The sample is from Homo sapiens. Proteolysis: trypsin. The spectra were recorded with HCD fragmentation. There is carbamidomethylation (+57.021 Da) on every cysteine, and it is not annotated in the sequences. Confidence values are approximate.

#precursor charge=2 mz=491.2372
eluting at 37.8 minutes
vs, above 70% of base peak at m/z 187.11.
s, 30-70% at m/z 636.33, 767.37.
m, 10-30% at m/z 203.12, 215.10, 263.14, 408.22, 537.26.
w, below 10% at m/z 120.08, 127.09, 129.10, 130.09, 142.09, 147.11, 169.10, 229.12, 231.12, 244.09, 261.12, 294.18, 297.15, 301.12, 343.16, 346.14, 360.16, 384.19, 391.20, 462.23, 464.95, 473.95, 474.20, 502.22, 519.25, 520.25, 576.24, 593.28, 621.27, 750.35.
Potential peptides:
1. DVMVENFK, 0.99
Molecular formula: C43H68N10O14S
Mass error: -3.9 ppm
Intensity explained: 85%
Bond coverage: 6 of 7
Taxon: Homo sapiens
Neutral mass: 980.460 Da
Fragment annotation:
120.08 → immonium F
129.10 → y(1)-H2O+
130.09 → y(1)-NH3+
147.11 → y(1)+
187.11 → a(2)+
203.12 → internal-VM-CO
215.10 → b(2)+
229.12 → internal-VE
231.12 → internal-VM
244.09 → internal-EN
294.18 → y(2)+
343.16 → internal-VEN
346.14 → b(3)+
360.16 → internal-MVE
384.19 → y(6)++
391.20 → y(3)-NH3+
408.22 → y(3)+
474.20 → internal-MVEN
519.25 → y(4)-H2O+
537.26 → y(4)+
636.33 → y(5)+
750.35 → y(6)-NH3+
767.37 → y(6)+